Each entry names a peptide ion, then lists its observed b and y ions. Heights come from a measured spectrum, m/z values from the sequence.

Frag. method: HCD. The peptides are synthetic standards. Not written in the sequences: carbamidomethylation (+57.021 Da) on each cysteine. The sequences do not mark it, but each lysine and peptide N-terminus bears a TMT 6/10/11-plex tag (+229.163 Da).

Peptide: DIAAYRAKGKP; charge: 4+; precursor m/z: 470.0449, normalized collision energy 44
116.071,240 y1
345.197,1000 b1
372.254,20 y6³⁺
426.608,20 y7³⁺
444.308,120 y4²⁺
450.287,30 y8³⁺
458.281,660 b2
468.950,20 b9³⁺
473.328,50 y2
473.966,40 y9³⁺
479.826,310 y5²⁺
495.782,10 b7²⁺
511.661,180 y10³⁺
529.318,670 b3
600.355,440 b4
639.408,20 y7²⁺
674.927,20 y8²⁺
702.922,80 b9²⁺
710.445,60 y9²⁺
763.419,60 b5
990.557,20 b7

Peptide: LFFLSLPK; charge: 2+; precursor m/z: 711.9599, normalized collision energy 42
343.254,490 b1
376.276,150 y1
473.328,1000 y2
490.323,370 b2
586.413,90 y3
637.391,270 b3
673.445,120 y4
750.475,150 b4
786.529,50 y5
837.507,210 b5
933.597,40 y6
950.591,40 b6
1080.666,30 y7

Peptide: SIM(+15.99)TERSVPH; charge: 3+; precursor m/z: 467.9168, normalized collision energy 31
156.077,282 y1
253.130,247 y2
298.169,35 y5²⁺
317.202,24 b1
362.690,24 y6²⁺
430.286,118 b2
439.230,12 y4
482.260,47 b6²⁺
525.776,294 b7²⁺
575.310,1000 b8²⁺
577.322,35 b3
623.837,106 b9²⁺
825.421,24 y7

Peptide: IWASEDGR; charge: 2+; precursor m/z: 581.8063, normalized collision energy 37
175.119,260 y1
232.140,1000 y2
343.254,330 b1
347.167,100 y3
476.210,20 y4
529.334,150 b2
563.242,40 y5
600.371,130 b3
634.279,70 y6
687.403,90 b4
816.445,80 b5
820.358,290 y7
931.472,320 b6
988.494,70 b7

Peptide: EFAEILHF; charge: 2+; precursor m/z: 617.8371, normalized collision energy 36
166.086,10 y1
303.145,310 y2
359.213,60 b1
416.229,20 y3
506.281,80 b2
535.298,10 b7²⁺
577.318,140 b3
706.361,1000 b4
819.445,750 b5
932.529,360 b6

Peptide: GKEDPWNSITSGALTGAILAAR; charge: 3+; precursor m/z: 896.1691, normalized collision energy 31
175.119,20 y1
317.193,10 y3
387.250,20 b3²⁺
430.277,10 y4
444.763,1000 b4²⁺
493.290,10 b5²⁺
543.361,20 y5
586.329,60 b6²⁺
614.398,10 y6
643.351,150 b7²⁺
671.420,80 y7
686.867,280 b8²⁺
743.409,220 b9²⁺
772.468,140 y8
773.492,30 b3
793.933,180 b10²⁺
837.449,60 b11²⁺
865.959,90 b12²⁺
885.552,110 y9
888.519,130 b4
899.994,10 y18²⁺
901.478,180 b13²⁺
956.589,60 y10
958.020,80 b14²⁺
1008.544,50 b15²⁺
1013.610,140 y11
1037.054,10 b16²⁺
1072.573,40 b17²⁺
1100.642,180 y12
1129.115,20 b18²⁺
1171.651,30 b6
1185.657,10 b19²⁺
1201.690,340 y13
1256.694,20 b21²⁺
1285.694,20 b7
1314.774,50 y14
1401.806,60 y15
1485.810,10 b9
1515.849,40 y16
1798.981,180 y18